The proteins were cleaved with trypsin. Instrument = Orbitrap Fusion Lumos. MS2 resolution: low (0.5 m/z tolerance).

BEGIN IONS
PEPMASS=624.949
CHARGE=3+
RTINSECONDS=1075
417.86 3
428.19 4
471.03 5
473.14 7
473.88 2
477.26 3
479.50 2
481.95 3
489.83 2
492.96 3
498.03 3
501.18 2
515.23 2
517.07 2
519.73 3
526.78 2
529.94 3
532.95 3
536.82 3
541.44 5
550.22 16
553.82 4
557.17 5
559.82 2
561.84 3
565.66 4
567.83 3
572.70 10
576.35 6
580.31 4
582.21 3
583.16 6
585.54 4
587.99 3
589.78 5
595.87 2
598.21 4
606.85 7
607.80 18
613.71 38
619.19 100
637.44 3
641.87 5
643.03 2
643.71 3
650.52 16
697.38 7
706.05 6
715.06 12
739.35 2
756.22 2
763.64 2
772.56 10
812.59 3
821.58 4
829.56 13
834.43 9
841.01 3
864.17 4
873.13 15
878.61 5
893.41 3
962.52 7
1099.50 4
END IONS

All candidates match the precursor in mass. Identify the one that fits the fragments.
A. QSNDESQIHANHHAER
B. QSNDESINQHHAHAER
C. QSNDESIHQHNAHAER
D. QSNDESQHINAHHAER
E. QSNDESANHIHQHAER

C
In terms of matched b and y ions, the counts are 10 for A, 10 for B, 15 for C, 10 for D and 6 for E.

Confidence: secure, 99%
Fragment assignments:
| m/z | ion |
|---|---|
| 697.38 | y6 |
| 834.43 | y7 |
| 962.52 | y8 |
| 1099.50 | y9 |
| 550.22 | y9^2+ |
| 650.52 | y11^2+ |
| 715.06 | y12^2+ |
| 772.56 | y13^2+ |
| 829.56 | y14^2+ |
| 873.13 | y15^2+ |
| 619.19 | prec-18^3+ |